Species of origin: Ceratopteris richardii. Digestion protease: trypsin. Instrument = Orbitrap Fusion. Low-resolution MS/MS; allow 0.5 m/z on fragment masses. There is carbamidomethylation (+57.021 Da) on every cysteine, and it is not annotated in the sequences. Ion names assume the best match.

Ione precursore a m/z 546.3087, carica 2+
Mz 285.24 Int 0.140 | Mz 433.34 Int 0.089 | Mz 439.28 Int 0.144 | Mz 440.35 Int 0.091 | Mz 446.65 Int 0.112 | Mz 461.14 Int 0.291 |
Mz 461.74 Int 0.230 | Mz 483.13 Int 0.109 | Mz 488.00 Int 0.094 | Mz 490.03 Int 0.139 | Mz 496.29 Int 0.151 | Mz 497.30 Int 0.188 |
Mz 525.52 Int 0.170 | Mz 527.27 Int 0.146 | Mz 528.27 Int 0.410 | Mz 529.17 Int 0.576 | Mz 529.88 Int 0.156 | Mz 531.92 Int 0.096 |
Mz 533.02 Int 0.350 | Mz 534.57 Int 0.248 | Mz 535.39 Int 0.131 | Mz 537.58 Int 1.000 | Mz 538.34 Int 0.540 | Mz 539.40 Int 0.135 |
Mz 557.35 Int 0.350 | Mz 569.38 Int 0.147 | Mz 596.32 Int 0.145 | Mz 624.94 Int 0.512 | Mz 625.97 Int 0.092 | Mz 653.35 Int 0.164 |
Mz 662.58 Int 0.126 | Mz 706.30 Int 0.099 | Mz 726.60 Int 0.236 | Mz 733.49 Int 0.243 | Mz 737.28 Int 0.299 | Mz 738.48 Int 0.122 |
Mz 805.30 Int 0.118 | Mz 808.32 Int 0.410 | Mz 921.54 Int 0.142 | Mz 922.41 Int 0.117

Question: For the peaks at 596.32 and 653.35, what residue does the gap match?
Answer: It works out to 57.03, which fits glycine (G) (residue mass 57.02).

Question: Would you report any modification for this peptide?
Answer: Nope.

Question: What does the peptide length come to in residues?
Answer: 10 residues.

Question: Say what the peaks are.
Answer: [(439.28, "y3"), (483.13, "b5"), (496.29, "y4"), (537.58, "prec-H2O++"), (596.32, "b6"), (653.35, "b7"), (737.28, "y6"), (808.32, "y7"), (921.54, "y8")]

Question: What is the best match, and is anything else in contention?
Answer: GILAQLGYEK
Conf.: confident

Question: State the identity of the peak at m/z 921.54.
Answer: The ion at m/z 921.54 is y8, corresponding to the last 8 residues (LAQLGYEK), charge 1+.